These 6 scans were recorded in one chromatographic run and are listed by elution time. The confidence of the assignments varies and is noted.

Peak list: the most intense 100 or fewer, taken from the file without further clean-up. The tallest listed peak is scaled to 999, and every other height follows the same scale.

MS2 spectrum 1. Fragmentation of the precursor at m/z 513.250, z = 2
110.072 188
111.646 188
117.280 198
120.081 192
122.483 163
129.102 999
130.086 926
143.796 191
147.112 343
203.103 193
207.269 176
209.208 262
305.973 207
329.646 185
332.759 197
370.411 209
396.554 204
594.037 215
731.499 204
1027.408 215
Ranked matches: unidentified

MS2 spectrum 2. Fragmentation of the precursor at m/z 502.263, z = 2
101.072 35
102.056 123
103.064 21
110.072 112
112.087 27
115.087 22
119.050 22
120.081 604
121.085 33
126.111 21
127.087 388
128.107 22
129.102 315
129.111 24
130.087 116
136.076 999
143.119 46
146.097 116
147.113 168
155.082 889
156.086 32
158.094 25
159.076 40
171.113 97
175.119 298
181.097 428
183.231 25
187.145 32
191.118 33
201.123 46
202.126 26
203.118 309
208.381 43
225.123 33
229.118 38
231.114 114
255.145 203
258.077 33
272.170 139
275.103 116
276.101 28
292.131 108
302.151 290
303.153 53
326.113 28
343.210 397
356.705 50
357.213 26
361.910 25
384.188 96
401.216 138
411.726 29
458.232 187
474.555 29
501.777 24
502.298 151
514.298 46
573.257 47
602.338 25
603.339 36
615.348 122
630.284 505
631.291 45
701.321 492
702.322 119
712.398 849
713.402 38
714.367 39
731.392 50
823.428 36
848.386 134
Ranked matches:
#1 YQPTLPER, 0.90
PTMs: none
Protein match: Glycoprotein-N-acetylgalactosamine 3-beta-galactosyltransferase 1 (C1GALT1, Q9NS00)
Residues: 335-342
Residues the ladder does not order: Y1-Q2, P6-E7
Peak assignments: 136.076 (Y immonium) | 712.398 (y6) | 175.119 (y1) | 401.216 (y3) | 102.056 (E immonium) | 615.348 (y5) | 275.103 (b2-NH3) | 292.131 (b2) | 384.188 (y3-NH3) | 356.705 (y6(2+)) | 514.298 (y4) | 713.402 (y6 iso1) | 823.428 (y7-NH3) | 101.072 (Q immonium) | 411.726 (y7-H2O(2+)) | 112.087 (R-NH3 immonium) | 158.094 (y1-NH3)

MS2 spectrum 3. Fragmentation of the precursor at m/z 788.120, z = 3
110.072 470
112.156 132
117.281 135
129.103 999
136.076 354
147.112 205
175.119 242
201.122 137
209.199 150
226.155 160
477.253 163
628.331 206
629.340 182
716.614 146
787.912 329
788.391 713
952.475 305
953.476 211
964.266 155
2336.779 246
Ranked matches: no peptide assigned

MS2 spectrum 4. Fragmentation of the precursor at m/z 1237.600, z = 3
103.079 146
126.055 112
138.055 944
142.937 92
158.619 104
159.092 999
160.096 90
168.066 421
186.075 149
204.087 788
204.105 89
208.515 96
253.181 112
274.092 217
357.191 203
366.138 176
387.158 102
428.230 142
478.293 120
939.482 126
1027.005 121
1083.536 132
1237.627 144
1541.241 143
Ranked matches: unidentified

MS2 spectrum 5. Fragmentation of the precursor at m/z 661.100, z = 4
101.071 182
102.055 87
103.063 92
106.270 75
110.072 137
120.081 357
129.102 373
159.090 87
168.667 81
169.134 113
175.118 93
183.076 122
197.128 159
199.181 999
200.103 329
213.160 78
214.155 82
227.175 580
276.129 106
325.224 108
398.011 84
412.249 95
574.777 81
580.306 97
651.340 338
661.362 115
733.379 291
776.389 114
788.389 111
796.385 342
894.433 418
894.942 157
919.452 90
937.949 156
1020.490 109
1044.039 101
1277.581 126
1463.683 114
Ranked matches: unknown

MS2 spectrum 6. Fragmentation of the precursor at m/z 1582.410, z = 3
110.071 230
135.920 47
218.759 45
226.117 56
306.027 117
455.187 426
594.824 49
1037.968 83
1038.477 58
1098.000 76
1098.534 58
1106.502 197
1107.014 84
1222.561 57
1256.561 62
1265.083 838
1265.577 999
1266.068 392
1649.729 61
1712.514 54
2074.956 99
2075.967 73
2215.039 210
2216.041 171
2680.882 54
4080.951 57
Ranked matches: not identified

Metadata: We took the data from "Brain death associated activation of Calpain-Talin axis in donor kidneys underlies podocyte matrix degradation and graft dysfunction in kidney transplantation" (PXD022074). The biological material was derived from Homo sapiens. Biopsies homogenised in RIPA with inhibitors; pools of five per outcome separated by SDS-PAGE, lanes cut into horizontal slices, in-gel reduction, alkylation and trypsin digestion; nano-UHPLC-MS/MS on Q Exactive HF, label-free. Sample conditions: run type: fraction series; material: kidney cortex biopsy, pooled; fraction: gel slice 15. The peptides come from proteins digested with trypsin. The instrument was Q Exactive HF.